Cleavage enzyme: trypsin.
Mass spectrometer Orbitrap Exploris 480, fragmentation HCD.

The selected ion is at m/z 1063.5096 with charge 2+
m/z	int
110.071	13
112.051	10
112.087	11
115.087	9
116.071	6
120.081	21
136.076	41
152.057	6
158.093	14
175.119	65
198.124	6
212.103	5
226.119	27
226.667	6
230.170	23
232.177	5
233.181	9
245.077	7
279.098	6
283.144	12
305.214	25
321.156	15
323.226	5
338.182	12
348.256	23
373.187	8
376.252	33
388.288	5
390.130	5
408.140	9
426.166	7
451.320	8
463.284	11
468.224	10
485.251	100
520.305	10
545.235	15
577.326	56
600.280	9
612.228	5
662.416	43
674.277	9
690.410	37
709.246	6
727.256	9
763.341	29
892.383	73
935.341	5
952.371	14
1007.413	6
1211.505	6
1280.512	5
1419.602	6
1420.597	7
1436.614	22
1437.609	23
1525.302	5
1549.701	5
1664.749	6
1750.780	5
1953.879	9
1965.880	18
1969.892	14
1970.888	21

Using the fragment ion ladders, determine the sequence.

The precursor ion (m/z 1063.5096, charge 2+) has a neutral mass of 2125.005 Da.

Reading from the C-terminal end, the y series starts at water plus a proton (19.018):
y1 175.119: +156.101 = R
y2 338.182: +163.063 = Y
y3 485.251: +147.069 = F
y4 600.280: +115.029 = D
y5 763.341: +163.061 = Y
y6 892.383: +129.042 = E
y7 1007.413: +115.030 = D
y9 1211.505: +204.092 = a gap consistent with F + G
y11 1436.614: +225.109 = a gap consistent with P + Q
y12 1549.701: +113.087 = L/I
y(n) 1750.780: +201.079 = a gap consistent with N + S
Remainder from the last y ion to MH+: 375.23 = A with the terminal +304.21

b ions: N-terminus first, starting mass one proton (1.007):
b1 376.252: +375.245 = A with the terminal +304.21
b2 463.284: +87.032 = S
b3 520.305: +57.021 = G
b4 577.326: +57.021 = G
b5 690.410: +113.084 = L/I

Reading, N- to C-terminus: [TMTpro]-ASGGL[225.109 Da][204.092 Da]DEYDFYR (unresolved stretches are given as masses). Leu and Ile weigh the same, so both are written L.

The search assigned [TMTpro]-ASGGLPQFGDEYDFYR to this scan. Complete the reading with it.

225.109 = PQ (calculated 225.111)
204.092 = FG (calculated 204.090)
The peptide's calculated mass is 2125.008 Da.

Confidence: near certain
Peak assignments:
immonium R-17	112.09
immonium F	120.08
immonium Y	136.08
y1-17	158.09
y1	175.12
int. PQ-28	198.12
int. PQ	226.12
int. DE	245.08
int. YD	279.10
whole tag	305.21
y2-17	321.16
y2	338.18
a1	348.26
int. PQF	373.19
b1	376.25
int. DEY-18	390.13
int. DEY	408.14
int. YDF	426.17
b2	463.28
y3-17	468.22
y3	485.25
b3	520.31
int. PQFGD	545.24
b4	577.33
y4	600.28
a5	662.42
int. PQFGDE	674.28
b5	690.41
y5	763.34
y6	892.38
y7	1007.41
y9	1211.51
y11	1436.61
y11 isotope	1437.61
y12	1549.70
y15	1750.78